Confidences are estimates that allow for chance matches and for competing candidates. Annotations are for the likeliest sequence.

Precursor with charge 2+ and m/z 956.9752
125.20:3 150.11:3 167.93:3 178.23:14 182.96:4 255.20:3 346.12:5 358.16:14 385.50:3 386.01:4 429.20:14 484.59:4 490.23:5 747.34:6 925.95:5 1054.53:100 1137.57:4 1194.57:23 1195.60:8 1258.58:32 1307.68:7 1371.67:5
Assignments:
ion	m/z
y5	490.23
y7	747.34
y10	1054.53
y12	1258.58
y13	1371.67
b3	358.16
y11-CH4SO	1137.57
int DEIA	429.20
Matches:
  LDEIALGM[+15.9949]PPLQEGNSGR - highly likely, 90%
Chemical formula: C80H133N23O29S
Calculated mass: 1911.9360 Da
Matched intensity: 67%
Bond coverage: 6 of 17
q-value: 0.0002
Protein match: Uncharacterized protein LOC113506490 (LOC113506490, A0A7E5WY72)
Stretches of unproven order: L1-E3, I4-A5, G7-M8, P9-L11, Q12-E13, G14-R18

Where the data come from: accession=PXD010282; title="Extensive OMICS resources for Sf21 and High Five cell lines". Species in the dataset: Spodoptera frugiperda and Trichoplusia ni. The sample: strain: High Five; material: cells; extract: tryptic peptides, high pH reversed-phase prefractionated; method: MaxQuant Andromeda peak list, HCD FTMS. Digest: trypsin. Processing: isotope clusters collapsed and converted to charge 1; other peaks left as measured.